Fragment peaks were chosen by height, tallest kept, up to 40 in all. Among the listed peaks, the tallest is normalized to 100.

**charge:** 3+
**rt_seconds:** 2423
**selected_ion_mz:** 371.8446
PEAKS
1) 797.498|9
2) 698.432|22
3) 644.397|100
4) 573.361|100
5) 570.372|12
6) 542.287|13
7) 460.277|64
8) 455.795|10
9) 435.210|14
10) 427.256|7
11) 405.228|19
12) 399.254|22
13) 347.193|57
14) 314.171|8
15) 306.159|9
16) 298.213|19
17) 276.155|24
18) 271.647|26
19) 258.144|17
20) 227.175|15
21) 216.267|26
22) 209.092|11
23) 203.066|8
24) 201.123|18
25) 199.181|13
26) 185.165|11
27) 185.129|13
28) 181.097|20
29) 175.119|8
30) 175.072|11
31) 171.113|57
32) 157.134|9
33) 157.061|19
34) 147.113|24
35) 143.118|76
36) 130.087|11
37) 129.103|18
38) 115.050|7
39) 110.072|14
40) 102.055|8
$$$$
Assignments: 175.119 y1+ +R | 306.159 y2+ +M | 405.228 y3+ +V | 542.287 y4+ +H | 271.647 y4++ | 435.210 y7-H2O++ | 209.092 b2-H2O+ | 102.055 a1+ | 110.072 immonium H
Candidate sequences:
- EPECIHVMR: 90%
Calculated monoisotopic mass: 1112.5107 Da
Matched intensity: 13%
Cleavages seen: 4 of 8
Residues whose order the peaks leave open: E1-I5

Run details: Origin (species): Mus musculus. Recorded for this sample: strain: C57BL/10J; extract: SDS lysate, MED FASP LysC and trypsin digest. The digesting enzyme was trypsin. Run on Q Exactive HF, fragmented with HCD.